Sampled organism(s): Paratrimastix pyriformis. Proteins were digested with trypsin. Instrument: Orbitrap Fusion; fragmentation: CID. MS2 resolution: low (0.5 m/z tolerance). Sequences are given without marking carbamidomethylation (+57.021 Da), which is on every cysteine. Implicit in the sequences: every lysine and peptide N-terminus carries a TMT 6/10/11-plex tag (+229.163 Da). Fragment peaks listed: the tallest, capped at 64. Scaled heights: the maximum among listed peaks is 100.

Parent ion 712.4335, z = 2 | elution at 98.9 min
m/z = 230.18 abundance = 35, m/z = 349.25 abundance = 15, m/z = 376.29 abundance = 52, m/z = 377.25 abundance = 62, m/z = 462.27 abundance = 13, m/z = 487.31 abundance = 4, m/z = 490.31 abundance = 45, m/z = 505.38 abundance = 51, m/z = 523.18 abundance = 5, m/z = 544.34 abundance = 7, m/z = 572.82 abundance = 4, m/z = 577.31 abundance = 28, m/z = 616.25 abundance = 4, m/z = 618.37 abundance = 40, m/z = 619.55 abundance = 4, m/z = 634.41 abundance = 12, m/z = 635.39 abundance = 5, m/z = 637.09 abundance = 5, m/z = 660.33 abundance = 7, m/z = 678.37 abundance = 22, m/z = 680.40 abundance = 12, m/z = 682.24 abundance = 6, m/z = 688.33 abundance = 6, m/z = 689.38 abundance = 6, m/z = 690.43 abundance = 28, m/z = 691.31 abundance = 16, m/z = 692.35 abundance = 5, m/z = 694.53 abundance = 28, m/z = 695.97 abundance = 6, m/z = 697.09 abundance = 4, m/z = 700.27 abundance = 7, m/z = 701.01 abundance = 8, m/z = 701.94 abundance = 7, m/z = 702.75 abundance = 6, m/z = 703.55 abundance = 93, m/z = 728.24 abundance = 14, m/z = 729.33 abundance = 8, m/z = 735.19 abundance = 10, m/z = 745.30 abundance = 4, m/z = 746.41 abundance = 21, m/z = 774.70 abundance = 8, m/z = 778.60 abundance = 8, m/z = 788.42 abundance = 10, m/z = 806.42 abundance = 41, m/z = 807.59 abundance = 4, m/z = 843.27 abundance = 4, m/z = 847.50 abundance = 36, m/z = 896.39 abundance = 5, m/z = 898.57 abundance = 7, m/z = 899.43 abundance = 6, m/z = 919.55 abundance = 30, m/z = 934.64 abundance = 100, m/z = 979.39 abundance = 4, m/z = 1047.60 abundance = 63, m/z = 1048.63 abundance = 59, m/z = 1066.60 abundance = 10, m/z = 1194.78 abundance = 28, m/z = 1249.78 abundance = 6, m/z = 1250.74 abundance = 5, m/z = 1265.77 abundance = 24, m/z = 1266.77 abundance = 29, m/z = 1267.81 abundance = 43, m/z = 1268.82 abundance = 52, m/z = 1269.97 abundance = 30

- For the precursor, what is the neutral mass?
  The neutral mass is 1422.852 Da, from (m/z − 1.00728) × 2.

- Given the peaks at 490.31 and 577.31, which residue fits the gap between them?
  With a residue mass of 87.03, serine (S) matches the gap of 87.00.

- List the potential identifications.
  FLSTQIEK (prob. 0.99)

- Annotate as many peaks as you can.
  934.64 is y(6); 703.55 is parent-H2O(2+); 1047.60 is y(7); 377.25 is b(1); 376.29 is y(1); 505.38 is y(2); 490.31 is b(2); 806.42 is b(5); 618.37 is y(3); 847.50 is y(5); 919.55 is b(6); 577.31 is b(3); 678.37 is b(4); 746.41 is y(4); 349.25 is a(1); 462.27 is a(2); 788.42 is b(5)-H2O; 660.33 is b(4)-H2O; 619.55 is y(3)+i; 807.59 is b(5)+i; 487.31 is y(2)-H2O

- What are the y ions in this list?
  y1, y2, y3, y4, y5, y6 and y7.

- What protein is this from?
  E3 ubiquitin-protein ligase (PAPYR_5721, A0ABQ8UMF3), residues 55 to 62.

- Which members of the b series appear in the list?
  b1, b2, b3, b4, b5 and b6.